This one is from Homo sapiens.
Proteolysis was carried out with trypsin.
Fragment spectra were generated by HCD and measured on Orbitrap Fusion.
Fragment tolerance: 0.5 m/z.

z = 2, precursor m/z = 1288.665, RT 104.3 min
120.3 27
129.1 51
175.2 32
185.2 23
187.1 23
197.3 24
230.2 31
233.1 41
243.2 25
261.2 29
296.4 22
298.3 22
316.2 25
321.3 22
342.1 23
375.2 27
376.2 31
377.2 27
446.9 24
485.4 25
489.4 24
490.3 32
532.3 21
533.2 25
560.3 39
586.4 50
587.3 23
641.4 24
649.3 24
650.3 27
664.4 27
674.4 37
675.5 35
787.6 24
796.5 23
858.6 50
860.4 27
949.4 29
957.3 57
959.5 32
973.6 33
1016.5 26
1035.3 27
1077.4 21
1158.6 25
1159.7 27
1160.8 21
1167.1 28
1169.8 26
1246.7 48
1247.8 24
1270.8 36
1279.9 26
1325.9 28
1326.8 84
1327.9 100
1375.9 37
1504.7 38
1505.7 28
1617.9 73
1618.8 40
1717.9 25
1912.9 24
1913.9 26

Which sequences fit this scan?
LFNDSSPVVLEESWDALNAITKK 99%

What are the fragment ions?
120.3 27 F immonium
129.1 51 y1-H2O
175.2 32 ?
185.2 23 ?
187.1 23 ?
197.3 24 ?
230.2 31 ?
233.1 41 a2
243.2 25 b2-H2O
261.2 29 b2
296.4 22 ?
298.3 22 ?
316.2 25 ?
321.3 22 ?
342.1 23 ?
375.2 27 b3
376.2 31 y3
377.2 27 ?
446.9 24 ?
485.4 25 ?
489.4 24 y4
490.3 32 b4
532.3 21 ?
533.2 25 ?
560.3 39 y5
586.4 50 ?
587.3 23 ?
641.4 24 ?
649.3 24 ?
650.3 27 ?
664.4 27 b6
674.4 37 y6
675.5 35 ?
787.6 24 y7
796.5 23 ?
858.6 50 y8
860.4 27 b8
949.4 29 ?
957.3 57 y17^2
959.5 32 b9
973.6 33 y9
1016.5 26 ?
1035.3 27 ?
1077.4 21 ?
1158.6 25 y21^2
1159.7 27 y10
1160.8 21 y10+i
1167.1 28 ?
1169.8 26 ?
1246.7 48 y11
1247.8 24 y11+i
1270.8 36 ?
1279.9 26 prec-H2O^2
1325.9 28 ?
1326.8 84 ?
1327.9 100 ?
1375.9 37 y12
1504.7 38 y13
1505.7 28 y13+i
1617.9 73 y14
1618.8 40 y14+i
1717.9 25 ?
1912.9 24 y17
1913.9 26 y17+i

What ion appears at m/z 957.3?
At m/z 957.3: y17^2, corresponding to the last 17 residues (PVVLEESWDALNAITKK), charge 2+.

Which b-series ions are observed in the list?
b2, b3, b4, b6, b8 and b9.